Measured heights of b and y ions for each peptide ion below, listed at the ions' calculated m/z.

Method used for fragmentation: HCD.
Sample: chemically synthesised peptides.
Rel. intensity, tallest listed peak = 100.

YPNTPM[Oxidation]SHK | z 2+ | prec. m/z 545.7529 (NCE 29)
<pre>
147.11 [3] y1
261.12 [11] b2
284.17 [2] y2
375.17 [4] b3
464.22 [100] y8^2
476.21 [9] b4
615.29 [25] y5
716.34 [11] y6
830.38 [24] y7
927.44 [4] y8
</pre>

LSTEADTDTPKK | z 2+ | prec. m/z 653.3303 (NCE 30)
<pre>
147.11 [11] y1
201.12 [32] b2
275.21 [6] y2
302.17 [1] b3
372.26 [38] y3
431.21 [10] b4
438.23 [5] y8^2
473.31 [32] y4
502.25 [2] b5
502.75 [5] y9^2
553.27 [54] y10^2
588.34 [9] y5
596.79 [41] y11^2
617.28 [3] b6
689.38 [32] y6
804.41 [58] y7
833.35 [7] b8
875.45 [100] y8
934.40 [3] b9
1004.49 [56] y9
1105.54 [65] y10
1192.57 [41] y11
</pre>

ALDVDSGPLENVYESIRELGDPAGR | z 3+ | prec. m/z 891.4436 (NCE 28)
<pre>
185.13 [27] b2
300.16 [100] b3
399.22 [18] b4
400.23 [85] y4
485.76 [2] y9^2
514.25 [16] b5
515.26 [4] y5
572.28 [2] y6
585.81 [6] y11^2
601.28 [12] b6
650.34 [4] y12^2
658.30 [10] b7
731.87 [14] y13^2
781.40 [6] y14^2
838.42 [27] y15^2
868.44 [3] b9
902.94 [19] y16^2
959.49 [3] y17^2
997.48 [2] b10
1008.01 [90] y18^2
1036.52 [78] y19^2
1080.04 [68] y20^2
1137.55 [98] y21^2
1187.09 [19] y22^2
1244.60 [32] y23^2
</pre>

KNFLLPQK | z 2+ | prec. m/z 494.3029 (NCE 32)
<pre>
147.11 [15] y1
243.15 [7] b2
275.17 [5] y2
308.69 [1] b5^2
357.22 [1] b6^2
372.22 [100] y3
373.23 [12] y6^2
390.21 [4] b3
485.31 [20] y4
503.30 [8] b4
598.39 [11] y5
616.38 [28] b5
713.43 [4] b6
745.46 [20] y6
841.49 [5] b7
859.50 [26] y7
</pre>

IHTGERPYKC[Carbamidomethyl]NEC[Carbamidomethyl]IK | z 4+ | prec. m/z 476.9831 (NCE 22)
<pre>
147.11 [3] y1
251.15 [21] b2
347.69 [2] b6^2
352.20 [1] b3
412.18 [2] y6^2
414.87 [1] b10^3
420.23 [2] y3
456.56 [1] y10^3
476.22 [1] y7^2
518.58 [8] y12^3
541.79 [1] b9^2
549.25 [3] b13^3
552.26 [100] y13^3
586.94 [3] b14^3
597.95 [43] y14^3
606.28 [4] y9^2
621.81 [1] b10^2
663.31 [2] y5
777.36 [1] y12^2
823.34 [2] y6
823.36 [2] b13^2
827.89 [1] y13^2
</pre>

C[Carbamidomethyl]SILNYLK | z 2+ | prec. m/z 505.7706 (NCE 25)
<pre>
147.11 [28] y1
248.07 [55] b2
260.20 [15] y2
325.70 [1] y5^2
361.15 [29] b3
382.24 [4] y6^2
423.26 [15] y3
425.76 [1] y7^2
474.24 [5] b4
537.30 [45] y4
588.28 [4] b5
650.39 [100] y5
751.34 [7] b6
763.47 [85] y6
850.50 [34] y7
864.43 [3] b7
</pre>

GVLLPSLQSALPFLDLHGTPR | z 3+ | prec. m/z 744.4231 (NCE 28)
<pre>
157.10 [6] b2
270.18 [64] b3
272.17 [2] y2
383.27 [13] b4
430.24 [5] y4
567.30 [3] y5
576.81 [5] y10^2
633.35 [3] y11^2
712.39 [5] y13^2
776.42 [5] y14^2
832.96 [4] y15^2
876.48 [4] y16^2
908.49 [3] y8
925.00 [100] y17^2
981.54 [6] y18^2
1152.62 [30] y10
1265.70 [4] y11
1423.77 [3] y13
</pre>

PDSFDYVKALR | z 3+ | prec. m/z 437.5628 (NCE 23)
<pre>
175.12 [5] y1
213.09 [15] b2
244.17 [7] y4^2
288.20 [3] y2
293.71 [3] y5^2
300.12 [3] b3
359.24 [17] y3
375.24 [30] y6^2
432.75 [6] y7^2
487.34 [24] y4
506.28 [9] y8^2
512.24 [2] b9^2
549.80 [61] y9^2
562.21 [17] b5
586.40 [5] y5
607.31 [100] y10^2
725.28 [8] b6
749.47 [2] y6
864.49 [2] y7
</pre>

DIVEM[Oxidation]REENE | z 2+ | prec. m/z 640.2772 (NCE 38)
<pre>
148.06 [22] y1
229.12 [100] b2
262.10 [13] y2
328.19 [9] b3
457.23 [3] b4
676.29 [18] y5
823.33 [16] y6
952.37 [22] y7
1018.45 [4] b8
1051.44 [15] y8
</pre>

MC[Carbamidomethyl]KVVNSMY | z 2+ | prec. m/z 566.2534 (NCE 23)
<pre>
182.08 [100] y1
292.08 [34] b2
313.12 [34] y2
366.68 [2] b6^2
400.15 [13] y3
410.20 [33] b7^2
420.17 [9] b3
475.72 [76] b8^2
500.73 [2] y8^2
514.20 [22] y4
519.24 [21] b4
613.27 [9] y5
618.31 [48] b5
712.33 [6] y6
732.35 [22] b6
819.39 [53] b7
840.43 [36] y7
950.43 [68] b8
1000.46 [30] y8
</pre>

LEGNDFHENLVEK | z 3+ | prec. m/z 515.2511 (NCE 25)
<pre>
147.11 [3] y1
243.13 [15] b2
276.16 [4] y2
300.16 [1] b3
375.22 [1] y3
407.18 [1] b7^2
414.20 [1] b4
434.73 [2] y7^2
488.31 [1] y4
508.26 [9] y8^2
528.72 [1] b9^2
529.23 [2] b5
565.78 [2] y9^2
585.26 [1] b10^2
602.35 [1] y5
622.80 [3] y10^2
651.31 [100] y11^2
715.83 [52] y12^2
731.39 [4] y6
868.45 [3] y7
1015.52 [1] y8
1056.44 [1] b9
1130.55 [1] y9
1169.52 [1] b10
</pre>

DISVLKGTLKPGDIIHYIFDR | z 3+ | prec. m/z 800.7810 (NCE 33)
<pre>
175.12 [64] y1
229.12 [62] b2
316.15 [50] b3
415.22 [32] b4
425.71 [27] y6^2
550.30 [20] y4
673.35 [100] y11^2
713.36 [45] y5
737.40 [42] y12^2
850.42 [84] y6
872.97 [80] y15^2
937.02 [46] y16^2
963.50 [29] y7
993.56 [32] y17^2
1345.69 [88] y11
</pre>